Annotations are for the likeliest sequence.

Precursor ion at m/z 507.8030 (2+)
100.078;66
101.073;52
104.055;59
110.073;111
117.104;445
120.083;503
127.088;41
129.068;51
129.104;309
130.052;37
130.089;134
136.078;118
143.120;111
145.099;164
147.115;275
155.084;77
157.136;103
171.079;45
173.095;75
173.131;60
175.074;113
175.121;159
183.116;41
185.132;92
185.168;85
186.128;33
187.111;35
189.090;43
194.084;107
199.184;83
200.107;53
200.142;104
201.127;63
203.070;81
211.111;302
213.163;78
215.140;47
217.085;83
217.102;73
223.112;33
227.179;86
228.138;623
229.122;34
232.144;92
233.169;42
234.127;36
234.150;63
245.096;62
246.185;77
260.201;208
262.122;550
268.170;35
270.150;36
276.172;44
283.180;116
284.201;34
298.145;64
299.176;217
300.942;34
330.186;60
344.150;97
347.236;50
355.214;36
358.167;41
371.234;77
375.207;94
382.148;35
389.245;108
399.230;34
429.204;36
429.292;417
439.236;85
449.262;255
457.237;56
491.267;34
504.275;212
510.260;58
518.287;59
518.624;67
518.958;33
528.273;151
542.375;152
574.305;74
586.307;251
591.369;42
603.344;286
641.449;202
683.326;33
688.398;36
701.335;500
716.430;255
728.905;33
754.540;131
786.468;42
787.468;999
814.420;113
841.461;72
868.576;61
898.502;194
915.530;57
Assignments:
101.07 → imm(Q)
129.10 → y1-H2O
130.09 → y1-NH3
147.12 → y1
200.14 → a2
211.11 → b2-NH3
228.14 → b2
260.20 → y2
284.20 → int. AIV
299.18 → b3
344.15 → int. VDE
358.17 → int. DEL
371.23 → y3-H2O
389.25 → y3
399.23 → int. AIVD
449.26 → y8-H2O(2+)
457.24 → int. IVDE
504.28 → y4
603.34 → y5
716.43 → y6
787.47 → y7
898.50 → y8-NH3
915.53 → y8
Matches: {"VQAIVDELK": "99%"}
Modified residues: none; Explained intensity: 39%; Cleavages seen: 8 of 8; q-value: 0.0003; Protein match: Transcription termination/antitermination protein NusA (nusA, A0A1D2LU93); Position in protein: 258-266; Order not shown by the fragments: none
Another precursor seems to contribute: DSIDFYTR (2+), giving y1 175.12, b2 203.07, y2 276.17, y3 439.24, y4 586.31, y5 701.34, y6 814.42

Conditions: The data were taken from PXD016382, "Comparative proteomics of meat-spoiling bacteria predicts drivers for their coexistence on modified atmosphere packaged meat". Recorded for this sample: material: bacterial cells; medium: meat simulation medium; time: exponential growth phase. Protease: trypsin. Instrument: Q Exactive HF-X, HCD.